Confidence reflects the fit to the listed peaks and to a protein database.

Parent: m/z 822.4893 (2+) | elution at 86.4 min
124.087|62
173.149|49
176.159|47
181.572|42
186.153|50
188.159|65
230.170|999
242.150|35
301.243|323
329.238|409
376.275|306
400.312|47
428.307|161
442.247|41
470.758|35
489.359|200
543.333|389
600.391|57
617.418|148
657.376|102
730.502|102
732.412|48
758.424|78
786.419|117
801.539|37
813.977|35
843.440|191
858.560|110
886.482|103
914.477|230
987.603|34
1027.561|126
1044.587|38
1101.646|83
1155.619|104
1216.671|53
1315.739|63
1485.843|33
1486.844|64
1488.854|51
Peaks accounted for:
tag ion 230.170
int LQ 242.150
a1 301.243
b1 329.238
y1 376.275
a2 400.312
b2 428.307
y2 489.359
b3 543.333
y3-17 600.391
y3 617.418
b4 657.376
y4 730.502
a5 758.424
b5 786.419
y5 801.539
parent-17^2 813.977
b6 843.440
y6 858.560
a7 886.482
b7 914.477
y7 987.603
b8 1027.561
y8 1101.646
b9 1155.619
y9 1216.671
y10 1315.739
Possible identities: {"(+229.16)-VVDNEGALQLK(+229.16)": "99%"}
Elemental formula: C67[13C]8H128N16[15N]2O22
Intensity explained: 88%
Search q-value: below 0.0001

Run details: Derived from Mus musculus. Sample details: strain: C57BL/6J background; material: hippocampus; time: postnatal day 20; extract: total proteome (phospho-enrichment flow-through), high-pH reversed-phase fraction; tmt mix: 5 control and 5 Ndr1/2 double knockout hippocampi; fraction: high-pH fraction 4. Proteins were digested with trypsin. The fragmentation method was HCD, and the measurements were made on Orbitrap Eclipse.